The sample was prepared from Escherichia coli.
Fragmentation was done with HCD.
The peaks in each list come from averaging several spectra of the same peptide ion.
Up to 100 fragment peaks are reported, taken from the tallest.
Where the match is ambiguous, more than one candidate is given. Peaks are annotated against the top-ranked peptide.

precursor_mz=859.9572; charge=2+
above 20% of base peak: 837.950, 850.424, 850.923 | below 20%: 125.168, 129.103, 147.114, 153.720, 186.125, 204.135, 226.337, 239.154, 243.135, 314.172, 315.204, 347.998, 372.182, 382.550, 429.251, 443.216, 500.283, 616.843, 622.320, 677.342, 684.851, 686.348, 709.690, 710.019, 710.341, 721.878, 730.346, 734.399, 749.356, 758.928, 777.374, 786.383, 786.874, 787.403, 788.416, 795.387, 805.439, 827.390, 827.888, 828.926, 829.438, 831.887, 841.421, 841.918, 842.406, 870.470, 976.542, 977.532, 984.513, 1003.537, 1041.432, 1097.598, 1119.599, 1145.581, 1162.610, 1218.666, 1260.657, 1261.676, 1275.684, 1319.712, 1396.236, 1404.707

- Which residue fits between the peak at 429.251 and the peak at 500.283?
  The gap comes to 71.032. The residue that fits is alanine (A), residue mass 71.037.

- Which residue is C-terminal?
  K, that is, lysine.

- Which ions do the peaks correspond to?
  y1 147.11, y3 315.20, y4 429.25, y5 500.28, y8 870.47, y9 984.51, y10 1097.60, y11 1260.66, b5 622.32, b12 1404.71, y1-18 129.10, y11 M+1 1261.68

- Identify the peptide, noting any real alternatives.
    TTQKYINELQANPAK, probability 0.99

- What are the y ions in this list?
  y1, y3, y4, y5, y8, y9, y10 and y11.

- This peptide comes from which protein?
  Transketolase 2 (tktB, P33570), residues 339 to 353.

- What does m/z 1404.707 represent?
  The peak at m/z 1404.707 belongs to b12, i.e. the first 12 residues (TTQKYINELQAN), charge 1+.